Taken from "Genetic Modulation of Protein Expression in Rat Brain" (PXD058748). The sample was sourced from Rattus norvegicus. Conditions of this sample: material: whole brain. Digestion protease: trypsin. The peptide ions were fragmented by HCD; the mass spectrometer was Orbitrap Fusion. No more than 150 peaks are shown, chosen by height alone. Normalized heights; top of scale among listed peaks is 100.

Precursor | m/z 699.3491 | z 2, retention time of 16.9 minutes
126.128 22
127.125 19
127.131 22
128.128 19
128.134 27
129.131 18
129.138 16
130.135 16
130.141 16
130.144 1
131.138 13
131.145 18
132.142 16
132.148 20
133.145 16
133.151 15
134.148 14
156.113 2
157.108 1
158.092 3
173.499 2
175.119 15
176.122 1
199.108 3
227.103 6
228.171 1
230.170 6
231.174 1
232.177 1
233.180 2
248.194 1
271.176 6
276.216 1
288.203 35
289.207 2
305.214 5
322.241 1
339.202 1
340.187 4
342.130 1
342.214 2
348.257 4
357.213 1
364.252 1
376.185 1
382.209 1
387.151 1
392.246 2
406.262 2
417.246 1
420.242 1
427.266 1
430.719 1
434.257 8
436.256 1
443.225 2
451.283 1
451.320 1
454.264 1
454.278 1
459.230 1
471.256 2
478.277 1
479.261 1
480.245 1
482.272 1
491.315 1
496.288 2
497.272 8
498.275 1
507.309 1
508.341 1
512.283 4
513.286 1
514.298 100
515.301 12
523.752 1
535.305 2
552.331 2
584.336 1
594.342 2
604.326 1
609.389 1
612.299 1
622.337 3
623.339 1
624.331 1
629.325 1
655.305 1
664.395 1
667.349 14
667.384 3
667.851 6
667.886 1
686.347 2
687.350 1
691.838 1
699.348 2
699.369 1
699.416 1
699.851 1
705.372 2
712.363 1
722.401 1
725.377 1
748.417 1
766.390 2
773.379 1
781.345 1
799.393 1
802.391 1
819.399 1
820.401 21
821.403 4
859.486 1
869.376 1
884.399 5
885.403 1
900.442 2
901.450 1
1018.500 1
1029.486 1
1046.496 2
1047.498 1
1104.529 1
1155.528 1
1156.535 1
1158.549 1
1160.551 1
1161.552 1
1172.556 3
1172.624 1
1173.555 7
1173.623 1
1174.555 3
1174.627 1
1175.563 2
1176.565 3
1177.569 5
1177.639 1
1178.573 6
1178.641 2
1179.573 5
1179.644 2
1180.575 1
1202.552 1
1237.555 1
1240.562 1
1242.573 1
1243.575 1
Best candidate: [+304.2071]-ETSM[+15.9949]DPELR
Probability correct: 0.99
Chemical formula: C51[13C]7H97N13[15N]2O22S | Mass error: +0.5 ppm | Explained intensity: 82% | Neutral mass: 1396.684 Da | Residues the ladder does not order: none
Interpreted peaks: 126.128 is reporter | 127.125 is reporter | 127.131 is reporter | 128.128 is reporter | 128.134 is reporter | 129.131 is reporter | 129.138 is reporter | 130.135 is reporter | 130.141 is reporter | 130.144 is reporter | 131.138 is reporter | 131.145 is reporter | 132.142 is reporter | 132.148 is reporter | 133.145 is reporter | 133.151 is reporter | 134.148 is reporter | 157.108 is y1-18 | 158.092 is y1-17 | 175.119 is y1 | 176.122 is y1 isotope | 199.108 is PE-28 internal | 227.103 is PE internal | 271.176 is y2-17 | 288.203 is y2 | 289.207 is y2 isotope | 305.214 is whole tag | 340.187 is PEL internal | 342.130 is DPE internal | 406.262 is a1 | 417.246 is y3 | 434.257 is b1 | 496.288 is y4-18 | 497.272 is y4-17 | 498.275 is y4-17 isotope | 507.309 is a2 | 514.298 is y4 | 515.301 is y4 isotope | 535.305 is b2 | 594.342 is a3 | 604.326 is b3-18 | 612.299 is y5-17 | 622.337 is b3 | 623.339 is b3 isotope | 629.325 is y5 | 667.349 is p-64^2+ | 667.851 is p-64^2+ isotope | 699.348 is p^2+ | 699.851 is p^2+ isotope | 705.372 is b4-64 | 712.363 is y6-64 | 799.393 is y7-64 | 820.401 is b5-64 | 821.403 is b5-64 isotope | 884.399 is b5 | 885.403 is b5 isotope | 900.442 is y8-64 | 901.450 is y8-64 isotope | 1046.496 is b7-64 | 1047.498 is b7-64 isotope